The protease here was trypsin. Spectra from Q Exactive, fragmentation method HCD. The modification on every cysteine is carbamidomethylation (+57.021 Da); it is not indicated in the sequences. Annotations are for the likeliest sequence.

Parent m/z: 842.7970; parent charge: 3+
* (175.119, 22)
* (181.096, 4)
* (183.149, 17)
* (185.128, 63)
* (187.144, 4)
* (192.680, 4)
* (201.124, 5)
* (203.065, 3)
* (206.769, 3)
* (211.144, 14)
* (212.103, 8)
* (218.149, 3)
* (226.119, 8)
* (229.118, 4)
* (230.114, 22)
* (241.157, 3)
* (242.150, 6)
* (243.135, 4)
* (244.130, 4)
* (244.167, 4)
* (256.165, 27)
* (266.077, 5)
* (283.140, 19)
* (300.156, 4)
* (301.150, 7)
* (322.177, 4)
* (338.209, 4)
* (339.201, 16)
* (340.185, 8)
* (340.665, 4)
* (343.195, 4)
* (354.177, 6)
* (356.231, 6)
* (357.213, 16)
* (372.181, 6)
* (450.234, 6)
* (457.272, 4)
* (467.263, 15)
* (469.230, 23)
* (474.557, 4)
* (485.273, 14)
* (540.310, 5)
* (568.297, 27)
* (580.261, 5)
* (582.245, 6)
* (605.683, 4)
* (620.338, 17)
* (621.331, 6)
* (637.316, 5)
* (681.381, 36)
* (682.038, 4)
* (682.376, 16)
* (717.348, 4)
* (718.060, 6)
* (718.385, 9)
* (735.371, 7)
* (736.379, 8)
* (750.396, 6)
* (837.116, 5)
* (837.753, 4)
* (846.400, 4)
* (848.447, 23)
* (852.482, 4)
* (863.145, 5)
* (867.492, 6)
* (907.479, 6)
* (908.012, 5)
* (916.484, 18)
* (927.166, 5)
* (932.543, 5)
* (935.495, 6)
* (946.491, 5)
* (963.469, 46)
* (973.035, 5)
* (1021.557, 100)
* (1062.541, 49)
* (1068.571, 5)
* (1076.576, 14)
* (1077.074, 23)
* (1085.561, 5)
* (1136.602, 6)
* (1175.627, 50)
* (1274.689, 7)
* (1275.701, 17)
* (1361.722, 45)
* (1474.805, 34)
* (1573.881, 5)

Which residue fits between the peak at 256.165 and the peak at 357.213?
Peak-to-peak difference 101.048; matches threonine (T), residue mass 101.048.

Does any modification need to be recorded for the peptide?
No reportable modification.

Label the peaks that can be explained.
y1 (175.119); PL-CO internal (183.149); b2 (185.128); LS internal (201.124); PL internal (211.144); TQ-H2O internal (212.103); QP internal (226.119); EV internal (229.118); TQ internal (230.114); LE internal (243.135); AAT internal (244.130); b3 (256.165); ATQ-H2O internal (283.140); ATQ internal (301.150); PLE-H2O internal (322.177); b4-H2O (339.201); PLE internal (340.185); b4 (357.213); b5-H2O (467.263); PLEE internal (469.230); b5 (485.273); PLEEV internal (568.297); y5 (620.338); PLEEVL internal (681.381); y6-H2O (717.348); y6 (735.371); precursor-NH3+++ (837.116); y7 (848.447); y16-H2O++ (907.479); y16++ (916.484); b9-H2O (935.495); y8 (963.469); y17++ (973.035); y18++ (1021.557); y9 (1062.541); y19-H2O++ (1076.576); y19-NH3++ (1077.074); y10 (1175.627); y11 (1274.689); y12 (1361.722); y13 (1474.805); y14 (1573.881)

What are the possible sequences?
LAATQPLEEVLSVLVDLDETSKR (confident, 99%)

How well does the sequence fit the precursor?
Calc. m/z 842.7936, error +4.1 ppm.

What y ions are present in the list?
y1, y5, y6, y7, y8, y9, y10, y11, y12, y13, y14, y16, y17 and y18.